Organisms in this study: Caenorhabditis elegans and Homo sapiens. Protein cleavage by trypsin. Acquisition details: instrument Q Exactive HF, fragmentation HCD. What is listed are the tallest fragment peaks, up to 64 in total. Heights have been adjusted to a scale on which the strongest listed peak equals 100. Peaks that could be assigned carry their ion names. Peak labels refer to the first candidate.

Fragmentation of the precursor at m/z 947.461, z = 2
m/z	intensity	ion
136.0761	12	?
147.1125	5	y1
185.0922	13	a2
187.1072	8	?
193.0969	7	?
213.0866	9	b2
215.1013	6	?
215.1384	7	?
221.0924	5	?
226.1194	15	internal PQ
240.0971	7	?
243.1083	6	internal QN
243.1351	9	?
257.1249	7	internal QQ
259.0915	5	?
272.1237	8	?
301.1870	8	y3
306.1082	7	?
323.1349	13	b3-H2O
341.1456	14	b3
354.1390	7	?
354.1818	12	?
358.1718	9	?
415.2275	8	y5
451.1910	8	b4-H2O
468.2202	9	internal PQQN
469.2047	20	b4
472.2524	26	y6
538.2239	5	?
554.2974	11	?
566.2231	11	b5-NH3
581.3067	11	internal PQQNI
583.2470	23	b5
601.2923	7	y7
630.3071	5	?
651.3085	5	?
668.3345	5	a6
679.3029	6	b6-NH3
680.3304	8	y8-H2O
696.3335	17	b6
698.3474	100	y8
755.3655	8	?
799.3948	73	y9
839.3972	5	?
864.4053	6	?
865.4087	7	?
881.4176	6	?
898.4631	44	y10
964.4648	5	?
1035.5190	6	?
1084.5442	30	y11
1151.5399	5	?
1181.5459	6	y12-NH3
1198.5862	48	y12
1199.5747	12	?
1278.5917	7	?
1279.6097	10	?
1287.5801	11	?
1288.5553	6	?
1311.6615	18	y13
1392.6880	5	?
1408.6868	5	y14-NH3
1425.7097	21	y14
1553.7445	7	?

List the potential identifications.
  DPQQNINWVTPEGGGGPK, probability 0.99

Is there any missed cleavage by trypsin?
Count: 0.

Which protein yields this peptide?
Electron transfer flavoprotein-ubiquinone oxidoreductase, mitochondrial (let-721, Q11190, Caenorhabditis elegans), residues 576 to 593.

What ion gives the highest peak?
Ion y8 is the peak at m/z 698.3474: the last 8 residues (PEGGGGPK), charge 1+.